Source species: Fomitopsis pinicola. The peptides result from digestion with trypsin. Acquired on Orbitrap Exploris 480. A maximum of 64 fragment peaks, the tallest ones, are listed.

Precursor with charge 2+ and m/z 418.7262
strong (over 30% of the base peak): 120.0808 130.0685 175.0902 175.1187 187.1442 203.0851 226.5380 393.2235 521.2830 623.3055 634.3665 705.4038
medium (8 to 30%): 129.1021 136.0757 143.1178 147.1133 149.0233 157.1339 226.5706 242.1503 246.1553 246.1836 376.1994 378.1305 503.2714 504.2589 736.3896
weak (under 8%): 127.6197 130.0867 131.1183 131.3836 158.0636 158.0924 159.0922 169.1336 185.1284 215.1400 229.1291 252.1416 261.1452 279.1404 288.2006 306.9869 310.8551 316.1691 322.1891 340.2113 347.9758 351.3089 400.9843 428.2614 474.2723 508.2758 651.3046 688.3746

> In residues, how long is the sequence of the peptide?
7 residues in total.

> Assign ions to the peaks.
{"120.0808": "imm(F)", "157.1339": "int AL-CO", "158.0924": "y1-NH3", "175.0902": "a2", "175.1187": "y1", "185.1284": "int AL", "203.0851": "b2", "229.1291": "y2-NH3", "242.1503": "int LQ", "246.1553": "y2", "261.1452": "y4++", "316.1691": "b3", "376.1994": "y3-NH3", "393.2235": "y3", "503.2714": "y4-H2O", "504.2589": "y4-NH3", "521.2830": "y4", "634.3665": "y5", "688.3746": "y6-NH3", "705.4038": "y6"}

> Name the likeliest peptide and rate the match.
MALQFAR, probability 99%

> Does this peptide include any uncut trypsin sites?
None present.